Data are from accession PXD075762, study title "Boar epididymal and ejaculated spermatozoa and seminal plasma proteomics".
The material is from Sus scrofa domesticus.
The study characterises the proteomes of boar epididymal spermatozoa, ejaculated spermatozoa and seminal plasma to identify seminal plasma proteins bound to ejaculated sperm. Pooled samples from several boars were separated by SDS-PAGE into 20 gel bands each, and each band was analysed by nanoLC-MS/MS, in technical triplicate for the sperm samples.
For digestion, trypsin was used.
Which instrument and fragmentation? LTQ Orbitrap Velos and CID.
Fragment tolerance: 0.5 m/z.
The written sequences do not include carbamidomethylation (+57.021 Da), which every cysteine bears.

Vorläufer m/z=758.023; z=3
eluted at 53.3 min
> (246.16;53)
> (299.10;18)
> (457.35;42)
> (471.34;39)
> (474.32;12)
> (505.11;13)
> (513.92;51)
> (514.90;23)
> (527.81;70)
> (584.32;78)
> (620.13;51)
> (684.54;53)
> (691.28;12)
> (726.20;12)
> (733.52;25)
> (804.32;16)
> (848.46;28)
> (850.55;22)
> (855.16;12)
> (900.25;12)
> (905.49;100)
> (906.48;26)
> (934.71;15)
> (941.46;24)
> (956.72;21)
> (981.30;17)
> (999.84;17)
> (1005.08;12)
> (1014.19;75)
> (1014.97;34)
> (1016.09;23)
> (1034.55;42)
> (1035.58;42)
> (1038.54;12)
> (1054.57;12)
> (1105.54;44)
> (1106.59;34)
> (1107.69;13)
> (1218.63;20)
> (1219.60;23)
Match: CCVIRDHLLAEGDCVLDAR 99%
PTMs: only the fixed ones; Formula: C92H154N30O31S3; Theoretical neutral mass: 2271.0558 Da; Share of listed intensity explained: 74%; Bond coverage: 12 of 18; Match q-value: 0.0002; From protein: Profilin (PFN3, K4IWU4); Residues: 71-89; Organism: Sus scrofa; Residues whose order the peaks leave open: C1-D6, A18-R19
Assignments: 246.16 (y2), 471.34 (b7++), 474.32 (y4), 513.92 (b13+++), 527.81 (b8++), 584.32 (b9++), 620.13 (b10++), 684.54 (b11++), 733.52 (y6), 804.32 (b6), 848.46 (y7), 850.55 (b14++), 900.25 (b15++), 905.49 (y8), 906.48 (y8 isotope), 941.46 (b7), 956.72 (b16++), 1005.08 (b17-H2O++), 1014.19 (b17++), 1034.55 (y9), 1054.57 (b8), 1105.54 (y10), 1106.59 (y10 isotope), 1218.63 (y11)